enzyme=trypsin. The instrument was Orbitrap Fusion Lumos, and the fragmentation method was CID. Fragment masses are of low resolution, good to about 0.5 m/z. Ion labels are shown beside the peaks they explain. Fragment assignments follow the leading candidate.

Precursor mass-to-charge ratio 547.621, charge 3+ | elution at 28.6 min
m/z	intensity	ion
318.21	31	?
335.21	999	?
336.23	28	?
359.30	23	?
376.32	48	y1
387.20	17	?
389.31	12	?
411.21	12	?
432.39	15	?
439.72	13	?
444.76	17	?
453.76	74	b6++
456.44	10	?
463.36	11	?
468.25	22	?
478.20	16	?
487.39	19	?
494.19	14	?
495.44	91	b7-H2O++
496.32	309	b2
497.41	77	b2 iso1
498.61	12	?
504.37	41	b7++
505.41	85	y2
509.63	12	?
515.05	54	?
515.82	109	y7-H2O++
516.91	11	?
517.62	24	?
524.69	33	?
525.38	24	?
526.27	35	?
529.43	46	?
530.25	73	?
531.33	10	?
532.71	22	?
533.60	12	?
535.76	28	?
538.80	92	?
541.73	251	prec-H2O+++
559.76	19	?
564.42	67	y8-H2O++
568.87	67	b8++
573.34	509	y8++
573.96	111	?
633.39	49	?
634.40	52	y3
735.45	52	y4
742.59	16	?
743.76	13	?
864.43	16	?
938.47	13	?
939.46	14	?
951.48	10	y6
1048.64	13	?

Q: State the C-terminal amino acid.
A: Lysine, written K.

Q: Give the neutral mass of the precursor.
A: 1639.841 Da, which is the difference m/z − 1.00728 multiplied by 3.

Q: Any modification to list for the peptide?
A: Yes. Modification entry: a TMT 6/10/11-plex tag on the N-terminus and a TMT 6/10/11-plex tag on K10.

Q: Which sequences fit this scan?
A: (tmt)-EHPPSETEEK(tmt)
P(correct): 0.99

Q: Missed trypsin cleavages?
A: There are none.

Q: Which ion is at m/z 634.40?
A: What appears at m/z 634.40 is y3, namely the last 3 residues (EEK), charge 1+.

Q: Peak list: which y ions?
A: y1, y2, y3, y4, y6 and y8.

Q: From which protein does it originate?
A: Malonyl-CoA decarboxylase, mitochondrial (MLYCD, O95822), residues 271 to 280.